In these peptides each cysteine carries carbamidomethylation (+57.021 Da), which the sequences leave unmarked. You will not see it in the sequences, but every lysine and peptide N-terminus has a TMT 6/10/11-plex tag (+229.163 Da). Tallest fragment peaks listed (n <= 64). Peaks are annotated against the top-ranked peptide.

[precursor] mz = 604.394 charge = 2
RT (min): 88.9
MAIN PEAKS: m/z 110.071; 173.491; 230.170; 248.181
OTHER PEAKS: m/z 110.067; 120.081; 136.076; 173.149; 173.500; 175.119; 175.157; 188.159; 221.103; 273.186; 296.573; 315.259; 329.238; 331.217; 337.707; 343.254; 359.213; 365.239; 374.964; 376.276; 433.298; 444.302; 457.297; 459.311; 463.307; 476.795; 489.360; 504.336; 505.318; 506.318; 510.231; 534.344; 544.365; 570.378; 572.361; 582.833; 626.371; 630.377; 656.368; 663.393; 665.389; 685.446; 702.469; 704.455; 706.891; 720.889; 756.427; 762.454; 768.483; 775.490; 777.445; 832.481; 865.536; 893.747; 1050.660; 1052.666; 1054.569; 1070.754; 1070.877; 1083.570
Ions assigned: y1 376.28, y2 433.30, y3 504.34, y5 702.47, y6 865.54, b1 343.25, b2 506.32, b4 704.46, b5 775.49, y5-NH3 685.45, a1 315.26, Y immonium 136.08, tag ion 230.17
Top hit: IYVVAGK
P(correct): 99%
Mods: only the fixed ones
Elemental formula: C52[13C]8H100N10[15N]2O13
Theoretical neutral mass: 1206.7742 Da
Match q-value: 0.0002

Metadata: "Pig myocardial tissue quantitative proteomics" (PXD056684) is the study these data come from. The sample comes from Sus scrofa domesticus. Sample details: strain: Large White; material: myocardial tissue. The proteins underwent trypsin digestion. Instrument: Orbitrap Fusion; fragmentation: HCD.